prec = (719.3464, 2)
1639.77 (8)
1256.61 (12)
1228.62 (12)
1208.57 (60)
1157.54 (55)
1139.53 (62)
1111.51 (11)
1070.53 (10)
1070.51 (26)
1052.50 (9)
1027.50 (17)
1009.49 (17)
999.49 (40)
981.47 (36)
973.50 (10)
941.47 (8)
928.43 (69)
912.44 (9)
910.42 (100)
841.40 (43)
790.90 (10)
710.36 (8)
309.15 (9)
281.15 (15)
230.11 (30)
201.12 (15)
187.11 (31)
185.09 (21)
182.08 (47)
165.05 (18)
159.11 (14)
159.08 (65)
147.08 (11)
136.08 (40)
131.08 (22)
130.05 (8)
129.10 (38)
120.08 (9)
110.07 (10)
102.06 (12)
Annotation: E immonium 102.06, a2 131.08, Y immonium 136.08, b2 159.08, int SV-CO 159.11, y1 182.08, int SV 187.11, b3 230.11, y2 281.15, b4-H2O 309.15, b9 941.47, b10-H2O 1052.50, b10 1070.51, y9 1111.51, b11-H2O 1139.53, b11 1157.54, y10 1208.57, a12 1228.62, b12 1256.61
Top hit: SAAPLDRETESVY
Assignment confidence: near certain
PTMs: none; Molecular formula: C61H96N16O24; Calculated mass: 1436.6783 Da; Error: -0.1 ppm; Cleavages seen: 7 of 12; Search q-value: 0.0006; Neutral mass: 1436.678 Da; Residues whose order the peaks leave open: S1-A2, L5-T9

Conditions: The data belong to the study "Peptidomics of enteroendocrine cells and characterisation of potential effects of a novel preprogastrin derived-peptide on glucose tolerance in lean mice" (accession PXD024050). Organism: Mus musculus. Enzyme: none (no digestion step). Recorded on Q Exactive.